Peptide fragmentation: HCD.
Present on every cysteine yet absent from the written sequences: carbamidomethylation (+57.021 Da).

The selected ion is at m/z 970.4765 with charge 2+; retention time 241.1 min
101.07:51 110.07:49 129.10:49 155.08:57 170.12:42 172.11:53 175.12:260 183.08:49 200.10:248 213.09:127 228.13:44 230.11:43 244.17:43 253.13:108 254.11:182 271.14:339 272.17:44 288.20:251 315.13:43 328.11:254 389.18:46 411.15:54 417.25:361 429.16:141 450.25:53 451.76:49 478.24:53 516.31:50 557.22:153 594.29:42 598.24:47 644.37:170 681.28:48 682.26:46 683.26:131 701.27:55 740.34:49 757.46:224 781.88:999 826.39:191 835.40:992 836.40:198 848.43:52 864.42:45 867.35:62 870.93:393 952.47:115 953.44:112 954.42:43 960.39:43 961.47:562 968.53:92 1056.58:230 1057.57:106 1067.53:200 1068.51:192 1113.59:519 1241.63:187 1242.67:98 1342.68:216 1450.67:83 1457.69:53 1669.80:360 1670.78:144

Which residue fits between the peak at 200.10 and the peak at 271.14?
The gap is 71.04, which matches alanine (A), residue mass 71.04.

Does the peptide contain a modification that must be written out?
Modifications to report: none.

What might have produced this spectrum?
QAAPDDTQGSPDLGAVELR
Reliability: 0.99

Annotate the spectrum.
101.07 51 a1
110.07 49 unassigned
129.10 49 unassigned
155.08 57 unassigned
170.12 42 unassigned
172.11 53 a2
175.12 260 y1
183.08 49 b2-NH3
200.10 248 b2
213.09 127 int. PD
228.13 44 int. GAV
230.11 43 int. TQ
244.17 43 unassigned
253.13 108 b3-H2O
254.11 182 b3-NH3
271.14 339 b3
272.17 44 unassigned
288.20 251 y2
315.13 43 unassigned
328.11 254 int. PDD
389.18 46 unassigned
411.15 54 unassigned
417.25 361 y3
429.16 141 int. PDDT
450.25 53 unassigned
451.76 49 unassigned
478.24 53 unassigned
516.31 50 y4
557.22 153 int. PDDTQ
594.29 42 unassigned
598.24 47 b6
644.37 170 y6
681.28 48 b7-H2O
682.26 46 b7-NH3
683.26 131 unassigned
701.27 55 unassigned
740.34 49 unassigned
757.46 224 y7
781.88 999 unassigned
826.39 191 y16-H2O++
835.40 992 y16++
836.40 198 unassigned
848.43 52 unassigned
864.42 45 unassigned
867.35 62 b9-NH3
870.93 393 y17++
952.47 115 unassigned
953.44 112 unassigned
954.42 43 unassigned
960.39 43 unassigned
961.47 562 prec-H2O++
968.53 92 unassigned
1056.58 230 y10
1057.57 106 unassigned
1067.53 200 unassigned
1068.51 192 unassigned
1113.59 519 y11
1241.63 187 unassigned
1242.67 98 unassigned
1342.68 216 y13
1450.67 83 unassigned
1457.69 53 unassigned
1669.80 360 y16
1670.78 144 unassigned

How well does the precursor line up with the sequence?
The calculated m/z equals 970.4714; accordingly, the error equals +5.2 ppm.

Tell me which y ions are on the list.
y1, y2, y3, y4, y6, y7, y10, y11, y13, y16 and y17.

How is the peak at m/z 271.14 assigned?
m/z 271.14 is labelled b3, which refers to the first 3 residues (QAA), charge 1+.

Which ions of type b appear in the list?
b2, b3 and b6.